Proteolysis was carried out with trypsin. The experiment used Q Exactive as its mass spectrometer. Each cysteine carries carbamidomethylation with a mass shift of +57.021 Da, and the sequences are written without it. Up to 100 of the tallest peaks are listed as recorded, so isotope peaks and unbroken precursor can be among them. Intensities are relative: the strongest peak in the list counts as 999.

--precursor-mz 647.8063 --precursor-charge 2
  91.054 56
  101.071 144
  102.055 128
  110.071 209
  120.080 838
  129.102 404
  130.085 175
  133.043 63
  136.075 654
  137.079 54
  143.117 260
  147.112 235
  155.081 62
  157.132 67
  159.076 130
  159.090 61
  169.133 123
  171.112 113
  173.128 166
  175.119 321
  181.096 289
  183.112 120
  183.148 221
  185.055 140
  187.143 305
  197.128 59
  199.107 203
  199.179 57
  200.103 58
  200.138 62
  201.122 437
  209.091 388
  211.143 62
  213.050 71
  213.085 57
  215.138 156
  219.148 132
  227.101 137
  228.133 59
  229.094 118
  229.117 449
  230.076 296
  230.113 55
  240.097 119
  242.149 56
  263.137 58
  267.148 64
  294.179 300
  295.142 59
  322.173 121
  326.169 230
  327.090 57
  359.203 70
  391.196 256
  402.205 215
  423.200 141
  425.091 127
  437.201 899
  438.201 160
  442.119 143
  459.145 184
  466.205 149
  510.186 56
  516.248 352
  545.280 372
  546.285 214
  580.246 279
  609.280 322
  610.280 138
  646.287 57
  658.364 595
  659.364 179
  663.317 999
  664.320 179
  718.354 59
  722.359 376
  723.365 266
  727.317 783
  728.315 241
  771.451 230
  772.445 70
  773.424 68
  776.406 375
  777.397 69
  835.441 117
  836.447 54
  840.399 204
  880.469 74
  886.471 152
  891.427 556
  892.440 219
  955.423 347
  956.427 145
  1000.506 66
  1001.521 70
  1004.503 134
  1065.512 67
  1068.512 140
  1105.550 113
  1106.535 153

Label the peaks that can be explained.
102.055 a1, 120.080 Imm-F, 175.119 y1, 199.107 a2, 209.091 b2-H2O, 227.101 b2, 322.173 b3-H2O, 326.169 PID internal, 402.205 y4-CH4SO, 437.201 b4-H2O, 438.201 b4-H2O M+1, 466.205 y4, 516.248 y5-CH4SO, 580.246 y5, 663.317 y6-CH4SO, 664.320 y6-CH4SO M+1, 727.317 y6, 728.315 y6 M+1, 776.406 y7-CH4SO, 840.399 y7, 891.427 y8-CH4SO, 955.423 y8, 956.427 y8 M+1, 1068.512 y9

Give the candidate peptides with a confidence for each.
- EPIDIFNGM[+15.9949]SR, 99%
Probable second peptide in the scan: DNNDILWM[+15.9949]TR (2+, m/z 647.30): 230.076 b2, 423.200 y3, 459.145 b4, 609.280 y4, 722.359 y5, 835.441 y6